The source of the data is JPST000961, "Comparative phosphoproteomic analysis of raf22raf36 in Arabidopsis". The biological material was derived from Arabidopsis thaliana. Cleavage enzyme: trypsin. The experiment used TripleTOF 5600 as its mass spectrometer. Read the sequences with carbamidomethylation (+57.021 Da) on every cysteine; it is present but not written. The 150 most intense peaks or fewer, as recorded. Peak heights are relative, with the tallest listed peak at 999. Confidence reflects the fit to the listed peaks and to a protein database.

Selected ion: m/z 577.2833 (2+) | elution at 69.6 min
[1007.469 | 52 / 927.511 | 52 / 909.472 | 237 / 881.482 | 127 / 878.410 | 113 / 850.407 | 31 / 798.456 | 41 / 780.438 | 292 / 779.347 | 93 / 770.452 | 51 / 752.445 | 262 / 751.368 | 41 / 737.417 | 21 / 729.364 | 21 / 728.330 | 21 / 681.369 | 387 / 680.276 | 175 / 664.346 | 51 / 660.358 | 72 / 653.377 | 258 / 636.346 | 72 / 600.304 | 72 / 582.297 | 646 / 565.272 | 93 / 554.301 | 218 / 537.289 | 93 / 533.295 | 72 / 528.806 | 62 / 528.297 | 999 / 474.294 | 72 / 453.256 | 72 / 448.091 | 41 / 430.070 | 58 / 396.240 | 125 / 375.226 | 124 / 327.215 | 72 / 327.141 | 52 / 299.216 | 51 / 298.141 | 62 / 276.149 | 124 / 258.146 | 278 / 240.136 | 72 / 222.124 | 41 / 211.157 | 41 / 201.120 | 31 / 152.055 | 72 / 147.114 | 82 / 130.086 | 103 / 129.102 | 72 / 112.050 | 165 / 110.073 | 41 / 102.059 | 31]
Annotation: 147.114 -> y1, 375.226 -> y3, 474.294 -> y4, 660.358 -> y6, 327.215 -> b3, 680.276 -> b6, 779.347 -> b7, 878.410 -> b8, 1007.469 -> b9, 129.102 -> y1-H2O, 130.086 -> y1-NH3, 258.146 -> y2-H2O, 396.240 -> b4-H3PO4, 453.256 -> b5-H3PO4, 582.297 -> b6-H3PO4, 681.369 -> b7-H3PO4, 780.438 -> b8-H3PO4, 299.216 -> a3, 528.297 -> prec-H3PO4++
Putative IDs:
1) RVAS[Phospho]GEVVEK (99%)
Modified residues: phosphorylation on S4 | Calculated monoisotopic mass: 1152.5540 Da | Matched intensity: 59% | Bonds covered: 6 of 9 | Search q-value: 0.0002 | Neutral mass: 1152.552 Da